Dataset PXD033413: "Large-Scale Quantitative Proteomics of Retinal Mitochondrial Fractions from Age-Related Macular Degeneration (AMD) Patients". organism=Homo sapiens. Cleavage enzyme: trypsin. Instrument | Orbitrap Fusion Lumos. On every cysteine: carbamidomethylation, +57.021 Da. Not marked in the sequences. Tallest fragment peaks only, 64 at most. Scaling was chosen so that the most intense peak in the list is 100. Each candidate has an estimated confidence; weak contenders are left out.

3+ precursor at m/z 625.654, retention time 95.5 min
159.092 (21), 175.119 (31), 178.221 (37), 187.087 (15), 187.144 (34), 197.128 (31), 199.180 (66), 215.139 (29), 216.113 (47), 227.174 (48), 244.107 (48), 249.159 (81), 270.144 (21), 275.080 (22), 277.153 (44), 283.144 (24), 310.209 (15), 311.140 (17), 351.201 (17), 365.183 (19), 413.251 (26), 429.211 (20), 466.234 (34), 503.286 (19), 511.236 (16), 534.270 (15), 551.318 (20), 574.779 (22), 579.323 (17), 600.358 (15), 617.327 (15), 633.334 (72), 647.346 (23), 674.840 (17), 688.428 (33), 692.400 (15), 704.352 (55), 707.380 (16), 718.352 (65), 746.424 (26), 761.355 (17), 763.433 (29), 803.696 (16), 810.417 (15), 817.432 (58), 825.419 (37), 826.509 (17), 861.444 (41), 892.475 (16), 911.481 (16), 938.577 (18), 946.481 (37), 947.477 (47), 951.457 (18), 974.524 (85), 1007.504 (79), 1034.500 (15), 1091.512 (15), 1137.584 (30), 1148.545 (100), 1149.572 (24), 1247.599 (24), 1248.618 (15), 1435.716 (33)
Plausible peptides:
1. TPAVSISCLELSNNLEK, probability 0.90
Formula: C79H135N21O29S
Cleavages seen: 6 of 16
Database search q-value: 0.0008
Taxon: Homo sapiens
Fragment assignments: b3 = 270.14; b4-H2O = 351.20; y4 = 503.29; b6-H2O = 551.32; y5 = 617.33; y6 = 704.35; y7 = 817.43; b9-H2O = 911.48; y8 = 946.48